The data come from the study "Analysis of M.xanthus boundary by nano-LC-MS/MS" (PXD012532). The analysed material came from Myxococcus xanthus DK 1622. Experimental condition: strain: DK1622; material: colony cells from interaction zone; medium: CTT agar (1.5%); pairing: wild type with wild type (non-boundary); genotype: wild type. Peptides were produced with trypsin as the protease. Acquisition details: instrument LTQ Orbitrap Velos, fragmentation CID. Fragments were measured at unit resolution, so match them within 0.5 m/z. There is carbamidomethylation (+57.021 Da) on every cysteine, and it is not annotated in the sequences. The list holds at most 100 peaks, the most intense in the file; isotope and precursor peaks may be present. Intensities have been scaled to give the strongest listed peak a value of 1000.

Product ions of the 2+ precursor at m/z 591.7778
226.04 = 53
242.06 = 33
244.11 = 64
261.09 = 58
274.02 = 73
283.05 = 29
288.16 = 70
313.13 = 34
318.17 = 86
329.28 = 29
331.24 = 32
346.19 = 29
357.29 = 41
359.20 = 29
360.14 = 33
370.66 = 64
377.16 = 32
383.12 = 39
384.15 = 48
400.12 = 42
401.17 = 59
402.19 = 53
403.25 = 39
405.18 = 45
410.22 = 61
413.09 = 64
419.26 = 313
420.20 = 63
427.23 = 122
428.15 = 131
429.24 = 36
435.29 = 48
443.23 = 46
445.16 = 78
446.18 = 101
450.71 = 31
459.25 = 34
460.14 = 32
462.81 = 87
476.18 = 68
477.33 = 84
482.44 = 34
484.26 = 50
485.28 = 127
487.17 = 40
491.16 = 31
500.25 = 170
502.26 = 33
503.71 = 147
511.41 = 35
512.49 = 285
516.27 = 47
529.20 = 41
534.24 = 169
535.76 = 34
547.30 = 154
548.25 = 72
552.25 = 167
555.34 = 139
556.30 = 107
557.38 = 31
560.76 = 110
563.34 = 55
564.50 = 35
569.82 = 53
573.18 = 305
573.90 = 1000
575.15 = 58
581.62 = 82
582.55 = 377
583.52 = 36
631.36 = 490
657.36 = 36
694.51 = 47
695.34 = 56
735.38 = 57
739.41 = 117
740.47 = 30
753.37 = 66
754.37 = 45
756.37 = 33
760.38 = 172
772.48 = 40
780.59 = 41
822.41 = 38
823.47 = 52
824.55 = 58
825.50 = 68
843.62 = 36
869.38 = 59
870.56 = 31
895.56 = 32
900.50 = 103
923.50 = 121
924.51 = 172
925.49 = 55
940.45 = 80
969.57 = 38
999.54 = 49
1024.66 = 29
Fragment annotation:
242.06	b(3)-H2O+
288.16	y(2)+
403.25	y(3)+
405.18	b(4)-H2O+
503.71	y(8)-H2O++
516.27	y(4)-H2O+
534.24	y(4)+
552.25	b(5)+
582.55	p-H2O++
631.36	y(5)+
760.38	y(6)+
923.50	y(7)+
Interpretation: GTTYEPMDLR
P(correct): 99%
Formula: C50H79N13O18S
Monoisotopic mass: 1181.5387 Da
Bonds covered: 6 of 9
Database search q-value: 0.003
Protein match: Lipoprotein (MXAN_0976, Q1DDN6)
Protein's organism: Myxococcus xanthus
Neutral mass: 1181.541 Da
Order not fixed by the main ion series: G1-T3, L9-R10